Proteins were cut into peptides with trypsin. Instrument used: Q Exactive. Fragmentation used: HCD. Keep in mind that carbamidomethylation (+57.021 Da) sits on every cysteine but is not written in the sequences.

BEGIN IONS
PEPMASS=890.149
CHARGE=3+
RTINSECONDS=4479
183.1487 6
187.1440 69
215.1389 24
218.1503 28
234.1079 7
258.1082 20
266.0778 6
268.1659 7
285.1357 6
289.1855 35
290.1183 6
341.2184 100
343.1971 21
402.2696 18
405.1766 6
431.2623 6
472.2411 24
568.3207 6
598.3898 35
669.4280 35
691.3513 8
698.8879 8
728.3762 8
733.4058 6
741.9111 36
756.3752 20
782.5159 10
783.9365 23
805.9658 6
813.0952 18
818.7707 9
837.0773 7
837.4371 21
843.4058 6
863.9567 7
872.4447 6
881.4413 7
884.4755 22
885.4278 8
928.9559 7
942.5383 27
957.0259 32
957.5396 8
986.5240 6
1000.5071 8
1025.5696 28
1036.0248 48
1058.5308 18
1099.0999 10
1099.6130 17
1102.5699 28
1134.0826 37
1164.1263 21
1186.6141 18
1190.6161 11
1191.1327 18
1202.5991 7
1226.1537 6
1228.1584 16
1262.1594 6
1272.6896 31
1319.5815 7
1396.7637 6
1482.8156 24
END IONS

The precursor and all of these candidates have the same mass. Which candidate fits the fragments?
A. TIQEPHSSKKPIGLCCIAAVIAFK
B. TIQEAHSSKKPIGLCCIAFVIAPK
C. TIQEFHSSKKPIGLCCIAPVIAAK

Chosen: C (TIQEFHSSKKPIGLCCIAPVIAAK).

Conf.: 0.99
Peaks accounted for: 218.15 [y2], 289.19 [y3], 402.27 [y4], 598.39 [y6], 669.43 [y7], 782.52 [y8], 942.54 [y9], 1102.57 [y10], 1272.69 [y12], 1482.82 [y14], 741.91 [y14++], 805.97 [y15++], 957.03 [y18++], 1025.57 [y19++], 1099.10 [y20++], 818.77 [y22+++], 215.14 [b2], 343.20 [b3], 472.24 [b4], 756.38 [b6], 843.41 [b7], 1058.53 [b9], 1186.61 [b10], 1396.76 [b12], 698.89 [b12++], 783.94 [b14++], 863.96 [b15++], 1000.51 [b17++], 1036.02 [b18++], 1134.08 [b20++], 1190.62 [b21++], 1226.15 [b22++], 733.41 [y14-NH3++], 187.14 [a2], 728.38 [a6], 884.48 [prec-NH3+++], 258.11 [int. QE], 268.17 [int. PIG], 285.14 [int. FH], 405.18 [int. QEF], 431.26 [int. SSKK]